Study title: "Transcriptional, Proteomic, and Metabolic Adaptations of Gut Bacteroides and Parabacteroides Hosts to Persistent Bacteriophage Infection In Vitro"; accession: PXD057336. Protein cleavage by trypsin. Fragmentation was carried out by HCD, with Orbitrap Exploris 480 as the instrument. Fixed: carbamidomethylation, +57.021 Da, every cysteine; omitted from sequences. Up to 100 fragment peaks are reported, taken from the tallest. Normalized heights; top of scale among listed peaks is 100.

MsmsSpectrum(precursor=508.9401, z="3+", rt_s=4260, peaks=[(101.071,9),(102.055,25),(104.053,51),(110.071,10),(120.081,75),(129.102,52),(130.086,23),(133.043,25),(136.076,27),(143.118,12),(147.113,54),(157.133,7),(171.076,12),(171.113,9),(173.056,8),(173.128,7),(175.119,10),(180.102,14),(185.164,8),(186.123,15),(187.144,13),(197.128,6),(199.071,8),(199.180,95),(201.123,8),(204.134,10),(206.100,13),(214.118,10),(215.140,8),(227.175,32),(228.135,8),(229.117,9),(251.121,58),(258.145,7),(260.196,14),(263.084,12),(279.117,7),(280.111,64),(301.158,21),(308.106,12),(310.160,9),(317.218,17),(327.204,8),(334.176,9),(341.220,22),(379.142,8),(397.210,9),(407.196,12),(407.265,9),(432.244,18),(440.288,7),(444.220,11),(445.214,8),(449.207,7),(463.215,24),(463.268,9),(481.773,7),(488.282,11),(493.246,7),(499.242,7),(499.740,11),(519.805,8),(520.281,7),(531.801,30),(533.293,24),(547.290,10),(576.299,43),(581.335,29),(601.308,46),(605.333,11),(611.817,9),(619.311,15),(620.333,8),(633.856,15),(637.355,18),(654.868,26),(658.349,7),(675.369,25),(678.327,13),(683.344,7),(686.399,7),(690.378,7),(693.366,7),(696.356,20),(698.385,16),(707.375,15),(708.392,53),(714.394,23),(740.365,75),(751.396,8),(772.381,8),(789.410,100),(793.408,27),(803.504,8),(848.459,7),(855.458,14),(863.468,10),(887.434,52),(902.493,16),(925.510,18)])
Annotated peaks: 147.11 is y1; 260.20 is y2; 317.22 is y3; 432.24 is y4; 533.29 is y5; 696.36 is y6; 793.41 is y7; 397.21 is y7^2+; 531.80 is y9^2+; 581.34 is y10^2+; 654.87 is y11^2+; 698.39 is y12^2+; 463.22 is b4; 310.16 is b5^2+; 547.29 is b9^2+; 129.10 is y1-H2O; 130.09 is y1-NH3; 258.15 is y5-H2O^2+; 199.07 is b2-H2O; 601.31 is b5-H2O; 301.16 is b5-H2O^2+; 714.39 is b6-H2O; 102.06 is a1; 334.18 is internal-SFV; 120.08 is imm(F); 136.08 is imm(Y)
Candidate: ESFVRLPYTDGIK (99%)
Elemental formula: C70H109N17O21; Precursor mass error: +0.1 ppm; Share of listed intensity explained: 33%; Cleavages seen: 12 of 12; Protein's organism: Bacteroides intestinalis; Neutral mass: 1523.798 Da
Apparently also in the isolation window: IINVLGSDGK (2+), giving 204.13 is y2; 227.18 is b2; 341.22 is b3; 440.29 is b4; 576.30 is y6; 675.37 is y7; 789.41 is y8; 902.49 is y9